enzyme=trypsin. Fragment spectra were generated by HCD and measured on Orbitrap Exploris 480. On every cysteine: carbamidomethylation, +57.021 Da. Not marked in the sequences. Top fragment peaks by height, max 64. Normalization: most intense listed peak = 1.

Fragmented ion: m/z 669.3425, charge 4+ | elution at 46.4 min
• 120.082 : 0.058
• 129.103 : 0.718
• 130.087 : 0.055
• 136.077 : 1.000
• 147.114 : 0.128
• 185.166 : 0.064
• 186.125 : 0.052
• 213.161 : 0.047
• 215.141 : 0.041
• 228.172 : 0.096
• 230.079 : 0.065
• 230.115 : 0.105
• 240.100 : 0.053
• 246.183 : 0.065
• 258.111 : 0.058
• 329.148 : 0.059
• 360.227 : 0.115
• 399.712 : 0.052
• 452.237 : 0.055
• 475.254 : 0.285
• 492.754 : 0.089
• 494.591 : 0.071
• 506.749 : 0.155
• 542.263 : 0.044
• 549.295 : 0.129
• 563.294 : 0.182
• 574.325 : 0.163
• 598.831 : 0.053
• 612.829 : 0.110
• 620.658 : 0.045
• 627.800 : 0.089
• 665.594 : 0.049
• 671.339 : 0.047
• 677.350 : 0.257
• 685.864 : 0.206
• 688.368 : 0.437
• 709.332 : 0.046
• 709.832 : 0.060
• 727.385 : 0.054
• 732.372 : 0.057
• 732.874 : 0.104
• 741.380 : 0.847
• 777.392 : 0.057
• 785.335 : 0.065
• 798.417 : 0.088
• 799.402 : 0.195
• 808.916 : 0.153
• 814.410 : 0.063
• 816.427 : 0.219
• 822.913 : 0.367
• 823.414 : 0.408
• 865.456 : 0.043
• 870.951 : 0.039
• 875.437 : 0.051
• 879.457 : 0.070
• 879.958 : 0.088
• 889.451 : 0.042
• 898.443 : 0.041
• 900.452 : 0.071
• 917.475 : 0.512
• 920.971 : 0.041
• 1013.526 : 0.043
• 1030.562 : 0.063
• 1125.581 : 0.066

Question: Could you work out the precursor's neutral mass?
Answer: 2673.341 Da; that is (m/z − 1.00728) times 4.

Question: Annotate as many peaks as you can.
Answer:
m/z 147.11: y1
m/z 246.18: y2
m/z 360.23: y3
m/z 475.25: y4
m/z 574.33: y5
m/z 688.37: y6
m/z 816.43: y7
m/z 917.48: y8
m/z 1030.56: y9
m/z 228.17: b2
m/z 875.44: b8
m/z 506.75: b9++
m/z 1125.58: b10
m/z 563.29: b10++
m/z 612.83: b11++
m/z 677.35: b12++
m/z 741.38: b13++
m/z 494.59: b13+++
m/z 822.91: b14++
m/z 879.46: b15++
m/z 129.10: y1-H2O
m/z 130.09: y1-NH3
m/z 671.34: y6-NH3
m/z 798.42: y7-H2O
m/z 799.40: y7-NH3
m/z 399.71: y7-H2O++
m/z 900.45: y8-NH3
m/z 1013.53: y9-NH3
m/z 732.37: b13-H2O++
m/z 732.87: b13-NH3++
m/z 920.97: b16-H2O++
m/z 185.17: internal IV-CO
m/z 213.16: internal IV
m/z 215.14: internal LT
m/z 230.08: internal DN
m/z 230.12: internal TQ
m/z 240.10: internal EQ-H2O
m/z 258.11: internal EQ
m/z 329.15: internal NVD
m/z 136.08: Y immonium
m/z 823.41: b14++ M+1
m/z 879.96: b15++ M+1

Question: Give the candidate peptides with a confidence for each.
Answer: {"VKKEDGSMHIVEQYLTQNVDNVK": "near certain, 99%"}

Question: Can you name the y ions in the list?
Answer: y1, y2, y3, y4, y5, y6, y7, y8 and y9.